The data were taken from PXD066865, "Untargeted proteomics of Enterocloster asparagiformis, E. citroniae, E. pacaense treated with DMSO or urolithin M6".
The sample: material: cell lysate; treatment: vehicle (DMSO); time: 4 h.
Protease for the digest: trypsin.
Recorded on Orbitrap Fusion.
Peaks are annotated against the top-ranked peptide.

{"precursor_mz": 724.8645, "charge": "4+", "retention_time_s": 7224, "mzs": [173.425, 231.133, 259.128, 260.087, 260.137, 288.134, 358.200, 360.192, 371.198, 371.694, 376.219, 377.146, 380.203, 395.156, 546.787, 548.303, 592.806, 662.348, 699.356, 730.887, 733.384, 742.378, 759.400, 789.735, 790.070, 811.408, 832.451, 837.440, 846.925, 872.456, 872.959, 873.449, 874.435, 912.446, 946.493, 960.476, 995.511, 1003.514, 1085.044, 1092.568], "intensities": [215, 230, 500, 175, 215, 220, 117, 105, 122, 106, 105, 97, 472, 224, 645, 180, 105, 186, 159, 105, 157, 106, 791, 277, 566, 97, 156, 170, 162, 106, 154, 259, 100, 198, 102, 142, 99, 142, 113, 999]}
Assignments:
376.22: y4
548.30: y6 +TA
662.35: y7 +N
759.40: y8 +P
380.20: y8^2
873.45: y9 +N
960.48: y10 +S
288.13: b2 +TW
846.93: b14^2
912.45: b15^2 +M
742.38: y8-NH3
371.20: y8-H2O^2
371.69: y8-NH3^2
260.14: a2
Best hit: TWDDLTKEEYKGLIMLSNPNTAGTAK (90%)
Mods: none
Formula: C127H202N32O43S
Monoisotopic mass: 2895.4324 Da
Precursor error: -1.2 ppm
Cleavages seen: 9 of 25
Precursor neutral mass: 2895.429 Da
Order not shown by the fragments: T1-W2, D3-I14, T21-A22, G23-K26